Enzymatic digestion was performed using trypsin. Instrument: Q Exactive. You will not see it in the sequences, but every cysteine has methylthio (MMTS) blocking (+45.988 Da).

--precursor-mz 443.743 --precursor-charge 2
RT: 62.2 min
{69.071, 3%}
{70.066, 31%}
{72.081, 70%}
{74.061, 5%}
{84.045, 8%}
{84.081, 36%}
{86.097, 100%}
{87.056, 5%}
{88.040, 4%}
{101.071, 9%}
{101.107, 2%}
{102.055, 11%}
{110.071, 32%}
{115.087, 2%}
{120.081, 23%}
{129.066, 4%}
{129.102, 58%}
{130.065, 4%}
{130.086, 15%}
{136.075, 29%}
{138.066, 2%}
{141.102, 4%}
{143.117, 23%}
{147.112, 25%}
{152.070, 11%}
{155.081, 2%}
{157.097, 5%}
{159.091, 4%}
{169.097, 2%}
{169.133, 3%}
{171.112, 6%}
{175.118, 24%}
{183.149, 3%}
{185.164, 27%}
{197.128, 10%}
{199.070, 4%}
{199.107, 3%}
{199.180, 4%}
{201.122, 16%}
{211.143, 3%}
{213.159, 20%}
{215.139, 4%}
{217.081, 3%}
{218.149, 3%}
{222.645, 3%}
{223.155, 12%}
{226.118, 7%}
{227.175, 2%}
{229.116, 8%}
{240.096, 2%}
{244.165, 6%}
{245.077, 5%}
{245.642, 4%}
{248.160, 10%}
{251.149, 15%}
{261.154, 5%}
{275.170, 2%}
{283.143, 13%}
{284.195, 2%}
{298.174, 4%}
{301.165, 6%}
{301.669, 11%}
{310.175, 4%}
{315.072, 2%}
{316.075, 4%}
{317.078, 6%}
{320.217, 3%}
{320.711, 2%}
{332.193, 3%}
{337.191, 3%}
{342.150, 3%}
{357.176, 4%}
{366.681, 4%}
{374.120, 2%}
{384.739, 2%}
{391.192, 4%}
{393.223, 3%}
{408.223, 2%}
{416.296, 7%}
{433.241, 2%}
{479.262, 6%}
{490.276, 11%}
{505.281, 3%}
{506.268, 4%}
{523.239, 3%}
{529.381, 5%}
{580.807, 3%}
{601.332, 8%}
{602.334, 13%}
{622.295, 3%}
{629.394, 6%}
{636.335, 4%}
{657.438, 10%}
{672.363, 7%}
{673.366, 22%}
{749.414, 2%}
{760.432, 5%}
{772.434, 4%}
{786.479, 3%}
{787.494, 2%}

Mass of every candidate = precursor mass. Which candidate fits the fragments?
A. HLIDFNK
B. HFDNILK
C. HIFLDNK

A, sequence HLIDFNK. Tally of matched b and y ions: 7 for A, 3 for B and 5 for C.

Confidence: 0.99
Fragment ions: 84.081 (K-17 immonium); 86.097 (L/I immonium); 87.056 (N immonium); 88.040 (D immonium); 101.107 (K immonium); 110.071 (H immonium); 120.081 (F immonium); 129.102 (y1-18); 130.086 (y1-17); 147.112 (y1); 223.155 (a2); 251.149 (b2); 261.154 (y2); 391.192 (y3-17); 408.223 (y3); 479.262 (b4); 636.335 (y5); 749.414 (y6)